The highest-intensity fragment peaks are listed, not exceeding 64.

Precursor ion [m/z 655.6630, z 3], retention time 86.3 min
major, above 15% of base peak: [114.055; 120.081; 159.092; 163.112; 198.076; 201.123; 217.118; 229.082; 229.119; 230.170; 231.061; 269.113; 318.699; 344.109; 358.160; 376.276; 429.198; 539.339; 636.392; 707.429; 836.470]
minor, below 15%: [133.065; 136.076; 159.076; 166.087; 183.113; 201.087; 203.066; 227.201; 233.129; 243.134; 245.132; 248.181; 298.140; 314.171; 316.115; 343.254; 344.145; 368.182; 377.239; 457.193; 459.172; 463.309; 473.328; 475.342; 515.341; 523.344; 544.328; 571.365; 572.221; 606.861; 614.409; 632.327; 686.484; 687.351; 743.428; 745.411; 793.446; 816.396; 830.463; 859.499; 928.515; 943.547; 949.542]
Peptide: [+42.0106]-ADDIDIEAMLEAPYK[+229.1629] - 0.99
Mods: acetylation on the N-terminus and a TMT 6/10/11-plex tag on K15; Molecular formula: C84[13C]4H138N17[15N]O30S; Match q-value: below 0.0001; From protein: RNA-binding protein 39 (RBM39, Q14498); Neutral mass: 1963.967 Da; Order taken from the database: I6-L10
Fragment matches:
114.06 → b1
136.08 → Y immonium
201.09 → a2
229.08 → b2
230.17 → cleaved tag
298.14 → int(EAP)
314.17 → int(IEA)
316.12 → a3
318.70 → y3 2+
344.11 → b3
344.15 → int(DDI)
358.16 → int(DIE)
376.28 → y1
429.20 → a4
457.19 → b4
459.17 → int(DDID)
539.34 → y2
572.22 → b5
632.33 → y9-NH3 2+
636.39 → y3
707.43 → y4
836.47 → y5

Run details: Taxonomy: Homo sapiens. The study asks how N-glycosylation and ER quality control factors limit plasma membrane trafficking of PMP22 and its Charcot-Marie-Tooth disease variants. Myc-tagged wild type, glycosylation-deficient N41Q and unstable L16P PMP22 were expressed in HEK293 cells and co-immunoprecipitated with anti-myc beads; interacting proteins were quantified by TMT 6-plex against mock (untagged) controls. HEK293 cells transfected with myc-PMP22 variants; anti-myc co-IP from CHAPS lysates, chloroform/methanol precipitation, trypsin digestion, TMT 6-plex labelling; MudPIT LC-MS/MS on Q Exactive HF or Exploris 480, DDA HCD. The sample: strain: HEK293; material: cell lysate; treatment: anti-myc co-immunoprecipitation (PMP22 bait); extract: anti-myc immunoprecipitate; method: TMT 6-plex, MudPIT LC-MS/MS. The proteins were cleaved with trypsin. Acquired with HCD fragmentation.